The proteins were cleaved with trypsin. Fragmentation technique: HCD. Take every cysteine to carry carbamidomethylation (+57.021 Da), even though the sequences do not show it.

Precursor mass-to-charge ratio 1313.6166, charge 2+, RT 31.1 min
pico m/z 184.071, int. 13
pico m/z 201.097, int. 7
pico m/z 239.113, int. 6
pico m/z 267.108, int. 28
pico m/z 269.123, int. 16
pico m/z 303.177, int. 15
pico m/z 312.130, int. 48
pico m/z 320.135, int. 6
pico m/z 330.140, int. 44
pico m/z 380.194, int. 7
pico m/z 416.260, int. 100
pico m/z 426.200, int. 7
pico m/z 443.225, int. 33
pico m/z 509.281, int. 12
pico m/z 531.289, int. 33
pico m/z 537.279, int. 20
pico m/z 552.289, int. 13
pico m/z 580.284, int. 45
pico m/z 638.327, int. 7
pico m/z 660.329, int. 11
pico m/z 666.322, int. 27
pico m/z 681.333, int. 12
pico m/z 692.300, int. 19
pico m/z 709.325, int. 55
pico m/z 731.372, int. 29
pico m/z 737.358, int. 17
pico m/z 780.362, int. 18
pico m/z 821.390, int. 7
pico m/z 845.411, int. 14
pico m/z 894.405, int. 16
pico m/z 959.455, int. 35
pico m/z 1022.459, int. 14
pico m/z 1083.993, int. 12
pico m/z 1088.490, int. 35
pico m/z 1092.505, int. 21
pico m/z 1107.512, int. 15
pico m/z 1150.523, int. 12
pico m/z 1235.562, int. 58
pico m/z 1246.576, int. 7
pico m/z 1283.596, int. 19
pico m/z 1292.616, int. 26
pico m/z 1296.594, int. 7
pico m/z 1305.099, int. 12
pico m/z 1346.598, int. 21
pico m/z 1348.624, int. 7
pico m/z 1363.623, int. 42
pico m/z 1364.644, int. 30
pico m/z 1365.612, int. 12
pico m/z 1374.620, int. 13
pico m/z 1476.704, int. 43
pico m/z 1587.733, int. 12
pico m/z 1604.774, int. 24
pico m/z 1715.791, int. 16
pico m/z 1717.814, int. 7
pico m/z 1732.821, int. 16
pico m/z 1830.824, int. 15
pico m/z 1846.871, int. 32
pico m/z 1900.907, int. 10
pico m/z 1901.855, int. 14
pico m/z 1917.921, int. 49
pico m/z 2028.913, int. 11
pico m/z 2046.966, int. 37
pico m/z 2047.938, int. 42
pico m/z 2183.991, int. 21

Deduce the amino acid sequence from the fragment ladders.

The precursor m/z of 1313.6166 at charge 2+ translates to a neutral mass of 2625.219 Da.

Start at 19.018 (water plus a proton) and follow the y series from the C-terminus:
y2 303.177: +284.159 = a gap consistent with Q + R
y3 416.260: +113.083 = L/I
y4 531.289: +115.029 = D
y5 660.329: +129.040 = E
y6 731.372: +71.043 = A
y7 845.411: +114.039 = N
y8 959.455: +114.044 = N
y9 1088.490: +129.035 = E
y10 1235.562: +147.072 = F
y11 1363.623: +128.061 = Q
y12 1476.704: +113.081 = L/I
y13 1604.774: +128.070 = Q
y14 1732.821: +128.047 = Q
y15 1846.871: +114.050 = N
y16 1917.921: +71.050 = A
From the last y ion to the whole peptide (MH+): 708.30 = a stretch that the mass alone does not identify

Take a proton (1.007) as the start and read the b series from the N-terminus:
b? 330.140: +329.133 = a stretch that the mass alone does not identify
b? 443.225: +113.085 = L/I
b? 580.284: +137.059 = H
b? 709.325: +129.041 = E
b? 780.362: +71.037 = A
b? 894.405: +114.043 = N
b? 1022.459: +128.054 = Q
b? 1150.523: +128.064 = Q

These singly charged ions give only part of the sequence: <gap 329.133>LHEANQQLQFENNAEDL<gap 284.159>. Any L could be I.

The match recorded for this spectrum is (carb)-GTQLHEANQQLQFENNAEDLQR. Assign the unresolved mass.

329.133: (carb)-GTQ, 329.134 by calculation
284.159: QR, 284.160 by calculation
Whole peptide: calculated 2625.217 Da, measured 2625.219.

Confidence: 99%
Fragment annotation: 303.177 [y2+ +QR], 416.260 [y3+ +L], 531.289 [y4+ +D], 660.329 [y5+ +E], 731.372 [y6+ +A], 845.411 [y7+ +N], 959.455 [y8+ +N], 1088.490 [y9+ +E], 1235.562 [y10+ +F], 1363.623 [y11+ +Q], 1476.704 [y12+ +L], 1604.774 [y13+ +Q], 1732.821 [y14+ +Q], 1846.871 [y15+ +N], 1917.921 [y16+ +A], 2183.991 [y18+ +HE], 1092.505 [y18++], 330.140 [b3+ +(carb)-GTQ], 443.225 [b4+ +L], 580.284 [b5+ +H], 709.325 [b6+ +E], 780.362 [b7+ +A], 894.405 [b8+ +N], 1022.459 [b9+ +Q], 1150.523 [b10+ +Q], 1346.598 [y11-NH3+], 1587.733 [y13-NH3+], 1715.791 [y14-NH3+], 1083.993 [y18-NH3++], 184.071 [b2-H2O+], 312.130 [b3-H2O+], 426.200 [b4-NH3+], 692.300 [b6-NH3+], 1246.576 [b11-NH3+], 552.289 [a5+], 681.333 [a6+], 1305.099 [parent-NH3++], 239.113 [internal HE-CO], 267.108 [internal HE], 380.194 [internal LHE]